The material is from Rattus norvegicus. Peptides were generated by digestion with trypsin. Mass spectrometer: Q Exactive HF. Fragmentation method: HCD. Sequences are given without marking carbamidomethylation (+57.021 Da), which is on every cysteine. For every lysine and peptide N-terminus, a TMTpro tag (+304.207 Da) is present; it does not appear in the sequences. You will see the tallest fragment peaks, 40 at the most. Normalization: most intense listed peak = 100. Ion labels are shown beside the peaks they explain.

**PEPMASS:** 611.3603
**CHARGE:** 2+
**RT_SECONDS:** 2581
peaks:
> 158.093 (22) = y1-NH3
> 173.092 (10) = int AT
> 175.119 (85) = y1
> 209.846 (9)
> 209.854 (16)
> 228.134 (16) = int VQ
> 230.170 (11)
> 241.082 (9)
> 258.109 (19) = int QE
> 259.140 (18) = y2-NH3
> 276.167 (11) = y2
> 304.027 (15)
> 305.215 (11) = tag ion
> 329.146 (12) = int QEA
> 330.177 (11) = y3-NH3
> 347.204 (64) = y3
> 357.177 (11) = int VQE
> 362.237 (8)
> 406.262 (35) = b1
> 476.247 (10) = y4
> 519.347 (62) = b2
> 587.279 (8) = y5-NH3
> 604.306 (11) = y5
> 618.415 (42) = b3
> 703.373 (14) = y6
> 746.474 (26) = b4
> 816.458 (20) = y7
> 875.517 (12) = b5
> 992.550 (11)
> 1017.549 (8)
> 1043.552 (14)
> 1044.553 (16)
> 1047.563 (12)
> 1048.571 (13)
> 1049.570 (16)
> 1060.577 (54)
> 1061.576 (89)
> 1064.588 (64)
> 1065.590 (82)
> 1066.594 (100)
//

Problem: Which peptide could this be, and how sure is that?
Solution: TIVQEATR 0.99

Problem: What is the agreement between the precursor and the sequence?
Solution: The error is +0.9 ppm relative to the theoretical m/z of 611.3597.